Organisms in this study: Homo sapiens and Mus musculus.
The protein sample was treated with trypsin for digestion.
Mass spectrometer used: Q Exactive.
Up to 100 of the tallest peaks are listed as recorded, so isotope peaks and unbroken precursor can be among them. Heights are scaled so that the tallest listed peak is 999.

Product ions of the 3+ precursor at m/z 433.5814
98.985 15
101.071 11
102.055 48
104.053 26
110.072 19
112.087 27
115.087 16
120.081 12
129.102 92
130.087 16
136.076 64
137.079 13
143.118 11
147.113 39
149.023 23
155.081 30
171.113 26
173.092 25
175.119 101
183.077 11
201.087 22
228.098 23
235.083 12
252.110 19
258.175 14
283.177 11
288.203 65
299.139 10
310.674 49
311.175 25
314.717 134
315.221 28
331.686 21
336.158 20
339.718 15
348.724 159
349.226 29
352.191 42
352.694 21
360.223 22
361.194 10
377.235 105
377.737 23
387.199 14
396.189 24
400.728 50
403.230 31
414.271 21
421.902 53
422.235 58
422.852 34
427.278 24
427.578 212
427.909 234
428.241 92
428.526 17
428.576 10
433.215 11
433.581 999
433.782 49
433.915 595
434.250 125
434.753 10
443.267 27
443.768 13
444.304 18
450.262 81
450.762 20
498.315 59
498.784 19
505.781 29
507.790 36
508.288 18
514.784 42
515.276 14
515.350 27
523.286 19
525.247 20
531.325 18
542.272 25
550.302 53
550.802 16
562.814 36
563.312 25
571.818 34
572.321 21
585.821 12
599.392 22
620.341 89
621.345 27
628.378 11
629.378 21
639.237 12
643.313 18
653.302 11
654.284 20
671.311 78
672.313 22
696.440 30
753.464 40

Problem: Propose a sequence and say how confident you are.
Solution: QREQEIALRR 0.98

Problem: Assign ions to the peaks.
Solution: parent 3+ 433.581, parent 3+ M+1 433.915, parent-NH3 3+ 427.909, parent-H2O 3+ 427.578, y5 2+ 314.717, parent 3+ M+2 434.250, y1 175.119, parent-NH3 3+ M+1 428.241, b5 671.311, y4-NH3 498.315, E immonium 102.055, b9 2+ 562.814, y8 2+ 507.790, y5 2+ M+1 315.221, y7 2+ 443.267, R-NH3 immonium 112.087, b9 2+ M+1 563.312, b4 542.272, y3-NH3 427.278, b5 M+1 672.313, b4-NH3 525.247, b5-NH3 654.284, b5 2+ 336.158, y8-H2O 2+ 498.784, a5 643.313, y8 2+ M+1 508.288, y3 444.304, y4 2+ 258.175, y7 2+ M+1 443.768, a1 101.071, b5-H2O 653.302, parent-NH3 3+ M+2 428.576

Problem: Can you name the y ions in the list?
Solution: y1, y3, y4, y5, y7 and y8.

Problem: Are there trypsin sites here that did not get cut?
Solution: The peptide has 2, after R2 and R9.